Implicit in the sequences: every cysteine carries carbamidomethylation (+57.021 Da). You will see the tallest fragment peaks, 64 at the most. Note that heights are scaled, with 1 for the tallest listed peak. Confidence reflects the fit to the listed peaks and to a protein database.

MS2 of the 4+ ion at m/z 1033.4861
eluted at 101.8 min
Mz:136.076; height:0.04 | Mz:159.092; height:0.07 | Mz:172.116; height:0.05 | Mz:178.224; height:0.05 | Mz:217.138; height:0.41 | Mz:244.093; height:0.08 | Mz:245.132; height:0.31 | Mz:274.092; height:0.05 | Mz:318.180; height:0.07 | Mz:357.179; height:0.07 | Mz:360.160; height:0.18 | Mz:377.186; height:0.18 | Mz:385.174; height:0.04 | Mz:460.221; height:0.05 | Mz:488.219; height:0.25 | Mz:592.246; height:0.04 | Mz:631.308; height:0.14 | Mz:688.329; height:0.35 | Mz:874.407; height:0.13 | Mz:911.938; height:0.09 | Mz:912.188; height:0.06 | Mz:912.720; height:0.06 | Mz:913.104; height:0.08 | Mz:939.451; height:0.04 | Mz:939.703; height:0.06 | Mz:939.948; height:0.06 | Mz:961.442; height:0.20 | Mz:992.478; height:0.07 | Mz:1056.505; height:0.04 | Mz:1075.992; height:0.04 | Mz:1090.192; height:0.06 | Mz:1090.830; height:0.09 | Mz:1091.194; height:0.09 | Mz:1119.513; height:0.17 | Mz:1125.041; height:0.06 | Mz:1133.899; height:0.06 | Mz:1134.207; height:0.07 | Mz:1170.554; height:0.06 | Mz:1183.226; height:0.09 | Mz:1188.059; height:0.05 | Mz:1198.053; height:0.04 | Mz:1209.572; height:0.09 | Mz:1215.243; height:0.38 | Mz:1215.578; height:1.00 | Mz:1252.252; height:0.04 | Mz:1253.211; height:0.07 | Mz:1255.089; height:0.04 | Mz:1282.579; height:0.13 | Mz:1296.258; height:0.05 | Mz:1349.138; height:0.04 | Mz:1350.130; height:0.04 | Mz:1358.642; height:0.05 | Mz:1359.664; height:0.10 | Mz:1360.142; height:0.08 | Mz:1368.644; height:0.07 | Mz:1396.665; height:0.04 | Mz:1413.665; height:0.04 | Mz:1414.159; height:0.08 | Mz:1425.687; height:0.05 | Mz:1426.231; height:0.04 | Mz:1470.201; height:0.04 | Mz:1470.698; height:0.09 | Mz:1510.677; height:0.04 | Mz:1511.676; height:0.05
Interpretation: no confident match
Measured neutral mass: 4129.915 Da

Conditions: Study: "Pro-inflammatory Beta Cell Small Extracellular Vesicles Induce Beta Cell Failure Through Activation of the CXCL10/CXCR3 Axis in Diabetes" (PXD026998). Sample origin: Mus musculus. Conditions of this sample: strain: MIN6; material: small extracellular vesicles from beta cells. Proteins were cut into peptides with trypsin. For these measurements the instrument was Orbitrap Fusion Lumos and fragmentation was done by HCD.